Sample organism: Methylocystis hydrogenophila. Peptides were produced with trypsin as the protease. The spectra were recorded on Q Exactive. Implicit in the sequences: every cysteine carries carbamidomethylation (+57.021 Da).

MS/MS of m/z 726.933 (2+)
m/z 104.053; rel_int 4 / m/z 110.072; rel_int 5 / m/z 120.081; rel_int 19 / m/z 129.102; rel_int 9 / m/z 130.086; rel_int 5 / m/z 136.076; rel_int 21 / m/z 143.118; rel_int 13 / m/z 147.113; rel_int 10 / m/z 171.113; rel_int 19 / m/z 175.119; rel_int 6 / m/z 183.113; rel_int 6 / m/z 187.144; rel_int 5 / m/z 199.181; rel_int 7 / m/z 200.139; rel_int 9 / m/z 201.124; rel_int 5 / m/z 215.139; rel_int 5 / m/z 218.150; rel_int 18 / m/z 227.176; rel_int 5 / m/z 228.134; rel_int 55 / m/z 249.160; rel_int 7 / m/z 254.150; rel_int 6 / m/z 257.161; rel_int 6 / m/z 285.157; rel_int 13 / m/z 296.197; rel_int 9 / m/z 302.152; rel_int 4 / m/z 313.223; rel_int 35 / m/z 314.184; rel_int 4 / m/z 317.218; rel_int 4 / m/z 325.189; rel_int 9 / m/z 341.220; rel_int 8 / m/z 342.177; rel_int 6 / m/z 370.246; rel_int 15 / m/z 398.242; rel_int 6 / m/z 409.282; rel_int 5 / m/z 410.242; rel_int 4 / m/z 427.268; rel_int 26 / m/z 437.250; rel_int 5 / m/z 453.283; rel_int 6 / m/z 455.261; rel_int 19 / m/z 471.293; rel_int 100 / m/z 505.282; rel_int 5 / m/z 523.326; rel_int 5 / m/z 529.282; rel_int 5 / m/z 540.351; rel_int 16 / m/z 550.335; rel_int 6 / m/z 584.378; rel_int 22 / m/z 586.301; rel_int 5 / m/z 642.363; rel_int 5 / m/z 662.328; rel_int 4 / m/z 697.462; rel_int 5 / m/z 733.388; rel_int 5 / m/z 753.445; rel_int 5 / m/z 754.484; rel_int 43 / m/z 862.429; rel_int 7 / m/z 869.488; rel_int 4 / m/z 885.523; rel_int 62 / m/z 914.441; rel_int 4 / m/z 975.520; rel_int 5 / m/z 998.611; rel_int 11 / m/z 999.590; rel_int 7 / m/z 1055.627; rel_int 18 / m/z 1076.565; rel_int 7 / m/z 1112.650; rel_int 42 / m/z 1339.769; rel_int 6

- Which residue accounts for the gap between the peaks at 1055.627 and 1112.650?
  The separation is 57.023, consistent with glycine (G) at residue mass 57.021.

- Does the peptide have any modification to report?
  The answer is no.

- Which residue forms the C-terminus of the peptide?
  It is lysine (K).

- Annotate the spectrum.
  471.293 (y5), 885.523 (y9), 228.134 (b3), 754.484 (y8), 1112.650 (y12), 313.223 (a4), 427.268 (a6), 584.378 (y6), 455.261 (b6), 171.113 (b2), 1055.627 (y11), 218.150 (y2), 370.246 (a5), 143.118 (a2), 285.157 (GGLG internal), 998.611 (y10), 147.113 (y1), 325.189 (PGVA internal), 200.139 (a3), 129.102 (y1-H2O), 341.220 (b4), 199.181 (LL-CO internal), 398.242 (b5), 254.150 (PGV internal), 1339.769 (y15), 550.335 (b7-H2O), 201.124 (y2-NH3), 437.250 (b6-H2O), 697.462 (y7), 227.176 (LL internal), 130.086 (y1-NH3), 104.053 (imm M), 869.488 (b10), 317.218 (y3), 302.152 (GIM internal)

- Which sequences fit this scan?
  * IGGLGGIMGLLPGVAK (99%)
Probably mixed in: LYDTGTSTYVTLEDLAGMVK, 3+, precursor 726.36. Ions: 505.282 (y5), 733.388 (y7), 862.429 (y8), 975.520 (y9), 1076.565 (y10)